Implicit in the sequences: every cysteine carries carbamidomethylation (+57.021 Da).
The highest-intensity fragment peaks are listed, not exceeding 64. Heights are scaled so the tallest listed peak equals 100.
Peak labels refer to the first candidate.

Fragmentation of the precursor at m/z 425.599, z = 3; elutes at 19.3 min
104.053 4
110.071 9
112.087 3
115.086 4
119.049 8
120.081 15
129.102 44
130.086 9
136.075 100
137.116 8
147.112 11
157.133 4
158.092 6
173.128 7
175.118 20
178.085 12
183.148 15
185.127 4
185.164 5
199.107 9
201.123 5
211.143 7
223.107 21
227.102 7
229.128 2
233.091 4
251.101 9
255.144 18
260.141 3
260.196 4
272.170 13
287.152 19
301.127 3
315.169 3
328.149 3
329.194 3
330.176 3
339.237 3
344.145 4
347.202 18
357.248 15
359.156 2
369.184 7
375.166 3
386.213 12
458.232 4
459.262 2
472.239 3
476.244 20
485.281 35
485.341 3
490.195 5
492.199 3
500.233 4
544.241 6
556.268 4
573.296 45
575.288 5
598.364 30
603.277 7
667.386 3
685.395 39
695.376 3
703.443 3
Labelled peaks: 129.102 y_1-H2O; 357.248 y_3; 120.081 b_2-H2O++; 147.112 y_1; 130.086 y_1-NH3; 260.196 y_2; 703.443 y_6; 339.237 y_3-H2O; 485.341 y_4
Best hit: KQTTLAFKPIK
Confidence in the match: 90%
Formula: C60H103N15O15
Explained intensity: 15%
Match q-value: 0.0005
Protein: DNA topoisomerase 2-alpha (TOP2A, P11388)
Residues: 1276-1286
Neutral mass: 1273.775 Da
Order taken from the database: K1-L5, A6-F7

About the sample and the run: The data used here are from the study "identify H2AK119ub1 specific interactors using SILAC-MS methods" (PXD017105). The sample under study is from Homo sapiens. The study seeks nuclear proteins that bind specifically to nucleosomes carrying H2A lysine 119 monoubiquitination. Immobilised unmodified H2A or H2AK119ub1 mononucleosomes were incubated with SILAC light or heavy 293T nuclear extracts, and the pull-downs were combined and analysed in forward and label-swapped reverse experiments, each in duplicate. Conditions of this sample: strain: HEK293T; material: nuclear extract pull-down; extract: mononucleosome pull-down, in-gel digest; bait: H2AK119ub1 mononucleosome and unmodified H2A mononucleosome mixed. Proteolytic enzyme: trypsin. MS/MS on Q Exactive, fragmentation by HCD.